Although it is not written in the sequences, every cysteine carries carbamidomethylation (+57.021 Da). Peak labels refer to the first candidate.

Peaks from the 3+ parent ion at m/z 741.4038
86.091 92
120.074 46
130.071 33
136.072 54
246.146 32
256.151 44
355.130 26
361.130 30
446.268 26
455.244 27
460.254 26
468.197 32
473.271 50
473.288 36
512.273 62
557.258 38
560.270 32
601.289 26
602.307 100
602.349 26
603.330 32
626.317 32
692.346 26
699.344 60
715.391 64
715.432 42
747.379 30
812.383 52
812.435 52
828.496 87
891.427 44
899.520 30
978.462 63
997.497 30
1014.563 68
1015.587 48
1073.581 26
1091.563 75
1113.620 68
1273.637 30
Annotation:
y4 473.288
y7 +LLE 828.496
y8 +A 899.520
y9 +D 1014.563
y10 +V 1113.620
b12-18 1091.563
int PSLVD 512.273
Sequences that fit:
1) LAALEGDAAPSLVDALLEQVAR (0.60)

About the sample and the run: Biological source: Homo sapiens. Conditions of this sample: strain: 201B7 induced pluripotent stem cell line (passage 32); material: cell lysate tryptic digest. The digest was prepared with trypsin. Spectra were acquired on TripleTOF 5600.